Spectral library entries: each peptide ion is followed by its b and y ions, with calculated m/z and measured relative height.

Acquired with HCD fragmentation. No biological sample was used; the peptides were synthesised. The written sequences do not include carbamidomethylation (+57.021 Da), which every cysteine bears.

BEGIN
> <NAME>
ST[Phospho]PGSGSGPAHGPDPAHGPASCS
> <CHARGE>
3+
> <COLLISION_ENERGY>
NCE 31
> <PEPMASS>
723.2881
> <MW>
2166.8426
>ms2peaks
266.081 [15] [y2]
269.053 [29] [b2]
353.113 [16] [y3]
521.202 [23] [y5]
548.230 [5] [y11++]
578.224 [40] [y6]
645.270 [15] [y13++]
715.283 [23] [y7]
729.315 [10] [y15++]
757.826 [18] [y16++]
801.342 [10] [y17++]
829.852 [31] [y18++]
873.368 [34] [y19++]
883.373 [100] [y9]
901.879 [64] [y20++]
950.406 [82] [y21++]
1095.452 [26] [y11]
1152.474 [42] [y12]
END

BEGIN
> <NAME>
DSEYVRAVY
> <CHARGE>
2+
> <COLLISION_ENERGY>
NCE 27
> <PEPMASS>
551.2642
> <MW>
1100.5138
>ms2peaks
182.081 [53] [y1]
203.066 [23] [b2]
281.150 [5] [y2]
332.109 [20] [b3]
375.674 [9] [b6++]
385.713 [1] [y6++]
411.193 [10] [b7++]
495.172 [7] [b4]
508.288 [33] [y4]
594.241 [1] [b5]
607.356 [59] [y5]
750.342 [10] [b6]
770.420 [100] [y6]
821.379 [42] [b7]
899.462 [42] [y7]
920.447 [52] [b8]
END

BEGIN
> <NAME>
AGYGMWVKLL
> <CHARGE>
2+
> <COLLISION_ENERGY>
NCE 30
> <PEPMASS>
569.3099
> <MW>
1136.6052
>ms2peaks
129.066 [20] [b2]
132.102 [35] [y1]
245.186 [35] [y2]
292.129 [15] [b3]
349.151 [21] [b4]
373.281 [100] [y3]
472.349 [36] [y4]
480.191 [11] [b5]
658.429 [34] [y5]
666.270 [23] [b6]
765.339 [34] [b7]
789.469 [16] [y6]
846.491 [64] [y7]
1006.518 [36] [b9]
1066.575 [15] [y9]
END